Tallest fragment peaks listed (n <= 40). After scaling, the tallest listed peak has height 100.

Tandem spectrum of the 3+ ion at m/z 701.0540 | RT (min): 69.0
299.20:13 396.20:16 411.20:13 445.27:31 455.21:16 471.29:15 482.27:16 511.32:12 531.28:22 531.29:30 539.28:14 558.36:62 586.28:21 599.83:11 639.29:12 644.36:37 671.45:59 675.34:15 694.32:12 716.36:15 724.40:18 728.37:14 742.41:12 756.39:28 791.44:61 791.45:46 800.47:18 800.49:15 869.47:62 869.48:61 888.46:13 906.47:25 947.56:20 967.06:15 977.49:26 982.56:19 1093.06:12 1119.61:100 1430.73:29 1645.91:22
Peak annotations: y4 at 445.27, y5 at 558.36, y18 3+ at 644.36, y6 at 671.45, b8 at 756.39, y7 at 800.49, b9 at 869.48, y8 at 947.56, b10 at 982.56, y10 at 1119.61, b14 at 1430.73
Proposed peptide: VAAGLESQIIGDFEIIGQIK
How sure: probable, 90%
Competing matches: -
Mods: none; Monoisotopic mass: 2100.1467 Da; Precursor mass error: -3.1 ppm; Explained intensity: 43%; Cleavages seen: 9 of 19; Organism: Chryseobacterium nematophagum

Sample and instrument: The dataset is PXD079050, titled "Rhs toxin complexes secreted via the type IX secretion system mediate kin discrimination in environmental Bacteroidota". Origin (species): Chryseobacterium nematophagum. Conditions of this sample: material: culture supernatant (secreted proteins); time: overnight culture; extract: TCA precipitation. Protease for the digest: trypsin. The spectra were recorded on timsTOF HT.